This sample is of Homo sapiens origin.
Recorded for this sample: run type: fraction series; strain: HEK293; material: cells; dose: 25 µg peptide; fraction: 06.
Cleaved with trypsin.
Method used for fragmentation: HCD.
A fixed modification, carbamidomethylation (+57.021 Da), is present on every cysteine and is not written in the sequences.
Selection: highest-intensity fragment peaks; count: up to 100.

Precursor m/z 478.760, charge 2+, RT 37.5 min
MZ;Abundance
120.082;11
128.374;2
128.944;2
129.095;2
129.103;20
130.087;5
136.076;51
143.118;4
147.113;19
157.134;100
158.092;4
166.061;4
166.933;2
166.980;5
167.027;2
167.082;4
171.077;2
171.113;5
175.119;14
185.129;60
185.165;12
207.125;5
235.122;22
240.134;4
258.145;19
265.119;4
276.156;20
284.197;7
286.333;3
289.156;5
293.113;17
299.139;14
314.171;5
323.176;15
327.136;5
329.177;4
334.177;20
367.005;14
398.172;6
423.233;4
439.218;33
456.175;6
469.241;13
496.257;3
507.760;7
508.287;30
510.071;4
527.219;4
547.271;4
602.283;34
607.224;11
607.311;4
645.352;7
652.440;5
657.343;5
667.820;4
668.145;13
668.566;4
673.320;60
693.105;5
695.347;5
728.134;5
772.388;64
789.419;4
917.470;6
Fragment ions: y1 at 147.113, y2 at 276.156, y3 at 439.218, y4 at 602.283, y5 at 673.320, y6 at 772.388, b2 at 185.129, b3 at 284.197, y1-H2O at 129.103, y1-NH3 at 130.087, y2-H2O at 258.145, a2 at 157.134, internal VA-CO at 143.118, internal VA at 171.113, internal YQ(deam)-CO at 265.119, internal YQ(deam) at 293.113, internal YY-CO at 299.139, internal YY at 327.136, internal VAY at 334.177, internal AYY at 398.172, internal YYQ(deam) at 456.175, immonium Y at 136.076
Sequences that fit:
#1 ALVAYYQ(deam)K 0.99
Theoretical neutral mass: 955.5015 Da
Taxon: Homo sapiens
Neutral mass: 955.505 Da